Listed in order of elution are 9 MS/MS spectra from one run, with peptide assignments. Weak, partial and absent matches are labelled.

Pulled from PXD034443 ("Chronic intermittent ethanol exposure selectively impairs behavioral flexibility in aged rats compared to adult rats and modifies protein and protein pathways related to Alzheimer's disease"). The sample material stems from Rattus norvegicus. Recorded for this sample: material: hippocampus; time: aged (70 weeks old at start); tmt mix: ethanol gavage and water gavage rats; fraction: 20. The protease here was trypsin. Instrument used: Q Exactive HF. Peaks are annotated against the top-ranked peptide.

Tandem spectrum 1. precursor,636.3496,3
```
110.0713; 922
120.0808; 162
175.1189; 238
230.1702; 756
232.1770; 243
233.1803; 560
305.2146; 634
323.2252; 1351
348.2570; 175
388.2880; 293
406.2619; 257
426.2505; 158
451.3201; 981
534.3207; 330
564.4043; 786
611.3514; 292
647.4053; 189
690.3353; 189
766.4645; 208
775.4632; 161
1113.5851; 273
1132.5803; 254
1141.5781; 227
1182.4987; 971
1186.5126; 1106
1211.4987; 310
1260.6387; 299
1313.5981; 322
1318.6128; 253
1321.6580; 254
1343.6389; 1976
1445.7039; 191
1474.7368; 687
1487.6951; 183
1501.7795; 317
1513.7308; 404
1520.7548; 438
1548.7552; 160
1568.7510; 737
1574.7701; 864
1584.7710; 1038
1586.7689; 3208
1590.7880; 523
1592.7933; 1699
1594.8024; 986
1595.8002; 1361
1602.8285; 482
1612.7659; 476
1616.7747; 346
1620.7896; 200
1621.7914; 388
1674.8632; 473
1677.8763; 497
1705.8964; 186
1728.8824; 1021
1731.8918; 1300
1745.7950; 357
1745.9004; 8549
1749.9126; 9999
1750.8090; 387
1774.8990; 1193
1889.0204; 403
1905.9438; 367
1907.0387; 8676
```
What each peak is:
y1 +K[+304.2071]: 451.32
y2 +L: 564.40
y4 +SD: 766.46
y7 +SQE[+21.9819]: 1132.58
y8 +Q: 1260.64
y10 +QI: 1501.78
b1 +[+304.2071]-T: 406.26
b2 +Q: 534.32
b3 +I: 647.41
b4 +Q: 775.46
b7 +SQE[+21.9819]: 1141.58
b9 +SD: 1343.64
a7: 1113.59
p: 1907.04
whole tag: 305.21
Best hit: [+304.2071]-TQIQSQESDLK[+304.2071] with a sodium ion in place of a proton (+21.982 Da); the site is not settled
Assignment confidence: about even, 40%
Runners-up: something else [about even, 60%]

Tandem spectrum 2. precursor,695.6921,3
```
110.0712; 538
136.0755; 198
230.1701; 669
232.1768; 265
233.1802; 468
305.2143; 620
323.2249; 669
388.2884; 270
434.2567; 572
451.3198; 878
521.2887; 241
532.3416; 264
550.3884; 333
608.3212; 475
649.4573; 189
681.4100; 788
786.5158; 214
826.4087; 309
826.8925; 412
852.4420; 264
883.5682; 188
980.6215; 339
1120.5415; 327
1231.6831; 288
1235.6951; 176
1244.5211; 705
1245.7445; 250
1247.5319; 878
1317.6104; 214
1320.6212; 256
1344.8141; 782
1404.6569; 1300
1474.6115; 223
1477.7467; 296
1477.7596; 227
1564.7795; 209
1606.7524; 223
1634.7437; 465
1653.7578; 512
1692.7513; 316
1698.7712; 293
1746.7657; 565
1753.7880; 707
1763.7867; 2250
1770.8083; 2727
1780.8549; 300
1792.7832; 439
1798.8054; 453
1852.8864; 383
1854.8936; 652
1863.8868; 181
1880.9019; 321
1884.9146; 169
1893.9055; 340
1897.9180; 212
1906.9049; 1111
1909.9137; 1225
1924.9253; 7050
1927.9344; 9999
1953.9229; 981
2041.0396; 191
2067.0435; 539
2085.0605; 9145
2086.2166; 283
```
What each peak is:
y1 +K[+304.2071]: 451.32
y3 +TE: 681.41
y7: 1120.54
y10 +PFI: 1477.75
y11 +S: 1564.78
y12++ +S: 826.41
b1 +[+304.2071]-E: 434.26
b2 +S: 521.29
b3 +S: 608.32
b5 +PF: 852.44
b10: 1404.66
b12 +TE: 1634.74
a12: 1606.75
p: 2085.06
whole tag: 305.21
Best hit: [+304.2071]-ESSPFINSTDTEK[+304.2071] plus a sodium ion in place of a proton (+21.982 Da), site not determined
Assignment confidence: about even, 40%
Runners-up: something else [about even, 60%]

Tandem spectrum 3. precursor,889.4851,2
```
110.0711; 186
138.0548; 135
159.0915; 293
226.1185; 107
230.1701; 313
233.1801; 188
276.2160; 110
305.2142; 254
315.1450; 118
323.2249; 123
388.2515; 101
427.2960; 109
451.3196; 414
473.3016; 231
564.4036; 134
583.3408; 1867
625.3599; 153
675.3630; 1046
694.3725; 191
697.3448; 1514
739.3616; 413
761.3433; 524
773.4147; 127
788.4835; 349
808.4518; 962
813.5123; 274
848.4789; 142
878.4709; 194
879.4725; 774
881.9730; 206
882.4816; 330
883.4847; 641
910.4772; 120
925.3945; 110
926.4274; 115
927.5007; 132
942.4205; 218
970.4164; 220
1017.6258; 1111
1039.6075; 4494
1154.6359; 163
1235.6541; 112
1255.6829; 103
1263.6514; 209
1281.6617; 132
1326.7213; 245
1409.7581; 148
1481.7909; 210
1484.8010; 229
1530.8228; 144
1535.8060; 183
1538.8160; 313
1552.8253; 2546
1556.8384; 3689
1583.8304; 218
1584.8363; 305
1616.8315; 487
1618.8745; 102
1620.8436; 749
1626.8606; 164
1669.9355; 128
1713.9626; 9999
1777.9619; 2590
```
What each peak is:
y1 +K[+304.2071]: 451.32
y2 +I: 564.40
y6: 1039.61
y7 +D: 1154.64
y8 +T: 1255.68
y9 +A: 1326.72
b4: 739.36
b4-CH4SO: 675.36
b9-CH4SO: 1263.65
p: 1777.96
whole tag: 305.21
Best hit: [+304.2071]-M[+15.9949]ATDPENIIK[+304.2071] and a sodium ion in place of a proton (+21.982 Da), position not fixed by the fragments
Assignment confidence: about even, 40%
Runners-up: something else [about even, 60%]

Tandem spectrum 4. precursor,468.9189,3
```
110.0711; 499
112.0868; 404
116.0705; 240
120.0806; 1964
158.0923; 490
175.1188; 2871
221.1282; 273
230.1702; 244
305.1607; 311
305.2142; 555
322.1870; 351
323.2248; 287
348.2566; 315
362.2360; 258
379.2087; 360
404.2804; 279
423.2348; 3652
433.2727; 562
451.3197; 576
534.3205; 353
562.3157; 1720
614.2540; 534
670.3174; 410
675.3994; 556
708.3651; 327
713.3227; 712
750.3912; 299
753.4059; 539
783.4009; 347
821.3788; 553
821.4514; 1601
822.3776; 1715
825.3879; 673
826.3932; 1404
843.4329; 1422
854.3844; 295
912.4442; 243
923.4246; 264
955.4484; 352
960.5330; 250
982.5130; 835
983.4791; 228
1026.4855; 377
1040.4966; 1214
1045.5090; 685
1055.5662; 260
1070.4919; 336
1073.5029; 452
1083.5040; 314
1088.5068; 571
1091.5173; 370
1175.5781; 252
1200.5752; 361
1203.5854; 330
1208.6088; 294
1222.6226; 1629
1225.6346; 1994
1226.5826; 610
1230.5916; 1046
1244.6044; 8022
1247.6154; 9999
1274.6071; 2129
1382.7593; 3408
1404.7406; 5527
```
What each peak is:
y1 +R: 175.12
y2 +F: 322.19
y3 +T: 423.23
y7: 843.43
b1 +[+304.2071]-G: 362.24
b2 +A: 433.27
b3 +E: 562.32
b4 +I: 675.40
b7 +VAD[+21.9819]: 982.51
y1-NH3: 158.09
y2-NH3: 305.16
y5-NH3: 614.25
y6-NH3: 713.32
y8-NH3: 955.45
y9-NH3: 1026.49
a3: 534.32
p: 1404.74
Imm-R-NH3: 112.09
Imm-F: 120.08
whole tag: 305.21
Best hit: [+304.2071]-GAEIVADTFR + a sodium ion in place of a proton (+21.982 Da) (site open)
Assignment confidence: highly likely, 90%

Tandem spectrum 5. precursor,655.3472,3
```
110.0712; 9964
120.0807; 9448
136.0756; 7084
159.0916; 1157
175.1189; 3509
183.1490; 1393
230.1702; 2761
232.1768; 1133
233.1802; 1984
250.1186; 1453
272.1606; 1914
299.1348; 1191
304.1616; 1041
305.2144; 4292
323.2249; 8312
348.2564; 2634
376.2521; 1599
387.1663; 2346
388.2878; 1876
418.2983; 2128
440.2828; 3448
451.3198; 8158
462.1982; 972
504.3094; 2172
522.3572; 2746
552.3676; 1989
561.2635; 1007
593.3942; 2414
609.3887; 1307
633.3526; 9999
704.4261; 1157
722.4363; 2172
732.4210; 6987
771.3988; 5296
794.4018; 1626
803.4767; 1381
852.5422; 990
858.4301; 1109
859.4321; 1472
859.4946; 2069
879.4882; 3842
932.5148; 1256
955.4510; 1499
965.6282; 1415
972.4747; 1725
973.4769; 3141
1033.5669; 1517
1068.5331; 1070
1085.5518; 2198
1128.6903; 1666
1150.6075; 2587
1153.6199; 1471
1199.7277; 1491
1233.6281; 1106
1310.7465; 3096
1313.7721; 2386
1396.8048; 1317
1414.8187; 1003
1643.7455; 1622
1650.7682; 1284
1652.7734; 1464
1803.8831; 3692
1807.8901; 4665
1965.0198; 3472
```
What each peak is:
y1 +R: 175.12
y2 +E: 304.16
y4 +QE: 561.26
y6 +PL: 771.40
y7 +S: 858.43
y8 +N: 972.47
y9 +L: 1085.55
b1 +[+304.2071]-A: 376.25
b2 +Q: 504.31
b3 +E: 633.35
b4 +V: 732.42
b5 +F: 879.49
y8-NH3: 955.45
y9-NH3: 1068.53
a1: 348.26
a4: 704.43
NSP internal: 299.13
Imm-F: 120.08
whole tag: 305.21
Best hit: [+304.2071]-AQEVFLNSPLQEER
Assignment confidence: highly likely, 90%

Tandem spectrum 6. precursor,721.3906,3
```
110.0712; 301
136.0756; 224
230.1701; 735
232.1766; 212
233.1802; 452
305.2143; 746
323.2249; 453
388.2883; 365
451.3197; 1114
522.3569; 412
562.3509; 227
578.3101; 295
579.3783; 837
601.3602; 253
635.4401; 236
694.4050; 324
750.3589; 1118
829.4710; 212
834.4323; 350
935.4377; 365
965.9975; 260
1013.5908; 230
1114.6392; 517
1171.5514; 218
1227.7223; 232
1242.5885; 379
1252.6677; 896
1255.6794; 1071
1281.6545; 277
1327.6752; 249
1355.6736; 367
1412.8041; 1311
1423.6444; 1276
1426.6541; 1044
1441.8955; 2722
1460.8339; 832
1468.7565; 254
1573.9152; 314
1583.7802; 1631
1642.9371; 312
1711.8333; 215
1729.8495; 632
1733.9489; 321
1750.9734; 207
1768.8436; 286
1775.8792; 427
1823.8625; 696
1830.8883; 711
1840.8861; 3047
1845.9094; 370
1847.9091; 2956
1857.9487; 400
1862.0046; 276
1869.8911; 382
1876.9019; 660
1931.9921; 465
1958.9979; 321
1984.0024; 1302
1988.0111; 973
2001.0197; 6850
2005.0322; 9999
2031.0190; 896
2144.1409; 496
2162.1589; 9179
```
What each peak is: none
Best hit: not identified

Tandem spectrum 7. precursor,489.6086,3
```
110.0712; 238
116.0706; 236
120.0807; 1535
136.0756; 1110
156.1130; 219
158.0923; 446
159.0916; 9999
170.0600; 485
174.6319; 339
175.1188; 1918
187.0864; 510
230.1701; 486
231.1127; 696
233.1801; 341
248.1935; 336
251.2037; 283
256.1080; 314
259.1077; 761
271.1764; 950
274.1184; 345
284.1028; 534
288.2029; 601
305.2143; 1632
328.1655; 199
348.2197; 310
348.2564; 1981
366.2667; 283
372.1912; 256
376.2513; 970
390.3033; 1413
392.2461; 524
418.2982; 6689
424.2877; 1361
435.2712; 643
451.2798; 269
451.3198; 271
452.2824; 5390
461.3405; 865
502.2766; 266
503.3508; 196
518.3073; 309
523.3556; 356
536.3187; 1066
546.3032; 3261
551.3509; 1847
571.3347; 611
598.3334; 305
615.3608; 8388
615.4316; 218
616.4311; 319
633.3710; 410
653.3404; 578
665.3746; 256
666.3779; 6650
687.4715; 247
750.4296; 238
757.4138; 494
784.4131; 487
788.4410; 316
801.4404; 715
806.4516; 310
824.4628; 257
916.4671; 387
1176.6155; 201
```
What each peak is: none
Best hit: unknown

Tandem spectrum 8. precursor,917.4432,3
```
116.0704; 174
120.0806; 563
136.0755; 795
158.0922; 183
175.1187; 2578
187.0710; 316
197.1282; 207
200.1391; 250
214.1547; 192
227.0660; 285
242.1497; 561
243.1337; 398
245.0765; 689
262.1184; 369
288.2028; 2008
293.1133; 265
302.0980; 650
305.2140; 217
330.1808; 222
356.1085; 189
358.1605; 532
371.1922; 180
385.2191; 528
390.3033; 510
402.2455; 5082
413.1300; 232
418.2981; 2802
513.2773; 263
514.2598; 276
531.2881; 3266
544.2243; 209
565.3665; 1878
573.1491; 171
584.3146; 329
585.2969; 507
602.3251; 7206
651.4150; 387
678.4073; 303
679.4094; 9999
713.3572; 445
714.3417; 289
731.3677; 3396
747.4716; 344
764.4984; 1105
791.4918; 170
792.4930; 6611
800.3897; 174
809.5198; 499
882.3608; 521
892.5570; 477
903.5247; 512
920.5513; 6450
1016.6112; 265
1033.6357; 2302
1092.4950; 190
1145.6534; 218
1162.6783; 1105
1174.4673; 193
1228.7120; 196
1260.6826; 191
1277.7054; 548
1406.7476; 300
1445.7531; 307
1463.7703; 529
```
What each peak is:
y1 +R: 175.12
y2 +I: 288.20
y3 +N: 402.25
y4 +E: 531.29
y5 +A: 602.33
y6 +E: 731.37
y7 +C[+47.9847]: 882.36
y9 +YE: 1174.47
b1 +[+304.2071]-I: 418.30
b2 +F: 565.37
b3 +N: 679.41
b4 +I: 792.49
b5 +Q: 920.55
b6 +L: 1033.64
b7 +E: 1162.68
b8 +D: 1277.71
b9 +E: 1406.75
b10 +G: 1463.77
y1-NH3: 158.09
y3-NH3: 385.22
y4-H2O: 513.28
y4-NH3: 514.26
y5-H2O: 584.31
y5-NH3: 585.30
y6-H2O: 713.36
y6-NH3: 714.34
b5-NH3: 903.52
b6-NH3: 1016.61
b7-NH3: 1145.65
b8-NH3: 1260.68
b10-H2O: 1445.75
a1: 390.30
a3: 651.42
a4: 764.50
a5: 892.56
EG internal: 187.07
IQ-CO internal: 214.15
ED-H2O internal: 227.07
IQ internal: 242.15
LE internal: 243.13
ED internal: 245.08
FN internal: 262.12
YE internal: 293.11
DEG internal: 302.10
LED internal: 358.16
QLE internal: 371.19
YEC[+47.9847]E internal: 573.15
Imm-F: 120.08
Imm-Y: 136.08
whole tag: 305.21
Best hit: [+304.2071]-IFNIQLEDEGLYEC[+47.9847]EAENIR
Assignment confidence: highly likely, 90%

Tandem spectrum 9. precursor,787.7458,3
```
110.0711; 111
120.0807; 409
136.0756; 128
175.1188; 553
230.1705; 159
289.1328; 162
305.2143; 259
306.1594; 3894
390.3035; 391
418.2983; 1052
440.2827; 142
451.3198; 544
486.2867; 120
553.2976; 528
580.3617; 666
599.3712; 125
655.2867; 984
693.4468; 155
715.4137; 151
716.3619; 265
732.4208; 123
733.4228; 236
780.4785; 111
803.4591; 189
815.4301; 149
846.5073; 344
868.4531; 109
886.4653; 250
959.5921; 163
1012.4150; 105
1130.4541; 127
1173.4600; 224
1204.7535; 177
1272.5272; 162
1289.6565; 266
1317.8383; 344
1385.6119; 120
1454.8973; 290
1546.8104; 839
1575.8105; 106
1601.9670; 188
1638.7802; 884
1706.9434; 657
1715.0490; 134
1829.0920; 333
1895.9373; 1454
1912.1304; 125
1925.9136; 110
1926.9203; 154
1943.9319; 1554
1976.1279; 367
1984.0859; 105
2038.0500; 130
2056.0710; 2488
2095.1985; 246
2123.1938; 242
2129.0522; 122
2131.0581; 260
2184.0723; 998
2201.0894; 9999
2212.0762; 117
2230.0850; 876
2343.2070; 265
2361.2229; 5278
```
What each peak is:
y1 +R: 175.12
y2 +M: 306.16
y5 +FSD: 655.29
y18: 1943.93
b1 +[+304.2071]-L: 418.30
b4 +PMS: 733.42
b5 +I: 846.51
b6 +I: 959.59
b14: 1706.94
b17 +FSD: 2056.07
y2-NH3: 289.13
y11-NH3: 1173.46
y12-NH3: 1272.53
y13-NH3: 1385.61
y18-H2O: 1925.91
y18-NH3: 1926.92
b4-H2O: 715.41
b17-H2O: 2038.05
a1: 390.30
p: 2361.22
Imm-F: 120.08
whole tag: 305.21
Best hit: [+304.2071]-LPMSIIIVGVGNADFSDMR + a sodium ion in place of a proton (+21.982 Da) (site open)
Assignment confidence: about even, 40%
Runners-up: something else [about even, 60%]